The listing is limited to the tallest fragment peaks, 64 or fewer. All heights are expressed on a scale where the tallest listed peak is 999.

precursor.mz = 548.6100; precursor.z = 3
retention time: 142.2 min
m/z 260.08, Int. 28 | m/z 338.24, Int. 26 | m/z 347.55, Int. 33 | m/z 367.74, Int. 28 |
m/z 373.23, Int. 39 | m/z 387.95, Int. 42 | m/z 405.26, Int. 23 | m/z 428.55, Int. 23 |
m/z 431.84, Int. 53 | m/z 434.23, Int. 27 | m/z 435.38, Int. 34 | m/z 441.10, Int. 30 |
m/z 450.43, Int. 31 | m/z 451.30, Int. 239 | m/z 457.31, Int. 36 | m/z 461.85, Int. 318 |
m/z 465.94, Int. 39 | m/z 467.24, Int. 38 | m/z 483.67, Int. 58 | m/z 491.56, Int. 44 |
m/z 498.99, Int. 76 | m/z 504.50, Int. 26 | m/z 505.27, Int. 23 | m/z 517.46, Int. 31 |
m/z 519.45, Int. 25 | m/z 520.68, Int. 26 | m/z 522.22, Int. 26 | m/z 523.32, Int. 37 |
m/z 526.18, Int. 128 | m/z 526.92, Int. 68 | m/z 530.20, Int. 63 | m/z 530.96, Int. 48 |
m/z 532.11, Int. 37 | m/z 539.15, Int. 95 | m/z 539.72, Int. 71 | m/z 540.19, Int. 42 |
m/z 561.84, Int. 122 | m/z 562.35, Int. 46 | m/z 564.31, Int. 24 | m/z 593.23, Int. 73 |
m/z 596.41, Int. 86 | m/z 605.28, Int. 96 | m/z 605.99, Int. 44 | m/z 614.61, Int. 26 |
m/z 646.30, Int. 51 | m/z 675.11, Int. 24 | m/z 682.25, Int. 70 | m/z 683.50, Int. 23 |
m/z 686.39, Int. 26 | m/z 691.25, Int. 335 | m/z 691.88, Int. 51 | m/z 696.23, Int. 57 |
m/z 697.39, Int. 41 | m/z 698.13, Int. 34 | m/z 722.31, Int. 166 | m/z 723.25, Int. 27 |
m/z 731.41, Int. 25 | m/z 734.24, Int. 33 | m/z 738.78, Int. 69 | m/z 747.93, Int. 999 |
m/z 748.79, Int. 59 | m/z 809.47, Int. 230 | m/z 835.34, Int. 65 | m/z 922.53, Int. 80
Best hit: [TMTpro]-FDEILEASDGIM (very likely)
Mods: a TMTpro tag on the N-terminus; Explained intensity: 55%; Bond coverage: 7 of 11; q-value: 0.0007; Protein: Pyruvate kinase PKM (Pkm, P52480); Species: Mus musculus; Cleavage: one end was not made by the enzyme; Residues the ladder does not order: F1-I4, D9-G10
Identified fragments:
ion	m/z
b11²⁺	747.93
b10²⁺	691.25
b5²⁺	461.85
b4	809.47
y7	722.31
b6²⁺	526.18
b7²⁺	561.84
b8²⁺	605.28
b8-H2O²⁺	596.41
b5	922.53
y6	593.23
y8	835.34
y7 13C	723.25
y5	522.22

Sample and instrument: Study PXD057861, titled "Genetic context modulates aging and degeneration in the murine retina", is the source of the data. organism=Mus musculus. For digestion, trypsin was used. MS instrument: Orbitrap Eclipse | fragmentation: CID. Fragment tolerance: 0.5 m/z.